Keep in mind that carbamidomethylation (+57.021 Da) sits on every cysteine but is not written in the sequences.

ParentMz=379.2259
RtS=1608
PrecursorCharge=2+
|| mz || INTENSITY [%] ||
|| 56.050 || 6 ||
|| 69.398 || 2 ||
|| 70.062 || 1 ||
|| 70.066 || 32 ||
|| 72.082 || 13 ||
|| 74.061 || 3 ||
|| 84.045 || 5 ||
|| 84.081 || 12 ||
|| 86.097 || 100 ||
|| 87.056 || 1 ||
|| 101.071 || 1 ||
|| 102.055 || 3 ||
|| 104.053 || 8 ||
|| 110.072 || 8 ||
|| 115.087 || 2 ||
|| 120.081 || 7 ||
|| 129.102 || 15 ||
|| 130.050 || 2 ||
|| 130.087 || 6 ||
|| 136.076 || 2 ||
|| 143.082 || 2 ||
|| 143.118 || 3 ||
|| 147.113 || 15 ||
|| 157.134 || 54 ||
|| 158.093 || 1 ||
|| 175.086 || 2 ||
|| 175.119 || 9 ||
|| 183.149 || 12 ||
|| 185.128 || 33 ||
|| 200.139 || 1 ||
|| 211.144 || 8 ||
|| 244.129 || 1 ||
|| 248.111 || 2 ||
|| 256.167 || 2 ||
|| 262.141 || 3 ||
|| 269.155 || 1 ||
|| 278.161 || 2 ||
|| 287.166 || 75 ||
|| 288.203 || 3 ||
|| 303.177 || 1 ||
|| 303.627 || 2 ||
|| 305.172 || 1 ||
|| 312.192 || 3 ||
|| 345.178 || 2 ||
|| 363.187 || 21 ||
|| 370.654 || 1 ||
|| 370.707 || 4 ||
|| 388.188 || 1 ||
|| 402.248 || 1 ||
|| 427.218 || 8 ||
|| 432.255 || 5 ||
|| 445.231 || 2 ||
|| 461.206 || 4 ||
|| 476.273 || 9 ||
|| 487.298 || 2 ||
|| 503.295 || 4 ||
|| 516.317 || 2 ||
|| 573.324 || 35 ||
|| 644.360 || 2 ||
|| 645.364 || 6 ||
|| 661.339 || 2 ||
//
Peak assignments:
m/z 70.066: immonium P
m/z 74.061: immonium T
m/z 84.081: immonium K-NH3
m/z 86.097: immonium L/I
m/z 129.102: y1-H2O
m/z 130.087: y1-NH3
m/z 147.113: y1
m/z 157.134: a2
m/z 183.149: int. PI-CO
m/z 185.128: b2
m/z 211.144: int. PI
m/z 244.129: y2-H2O
m/z 262.141: y2
m/z 278.161: y5-H2O++
m/z 287.166: y5++
m/z 312.192: int. PIT
m/z 345.178: y3-H2O
m/z 363.187: y3
m/z 427.218: int. PITD
m/z 476.273: y4
m/z 573.324: y5
m/z 644.360: y6
First choice: LAPITDK (confidence 99%)
Mods: none | Error: -1.2 ppm | Bond coverage: 6 of 6 | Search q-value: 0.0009

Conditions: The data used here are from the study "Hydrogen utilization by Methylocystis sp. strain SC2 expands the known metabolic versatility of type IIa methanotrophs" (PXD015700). This one is from Methylocystis hydrogenophila. Conditions of this sample: strain: SC2; material: cells. Enzymatic digestion was performed using trypsin. Acquisition was done on Q Exactive.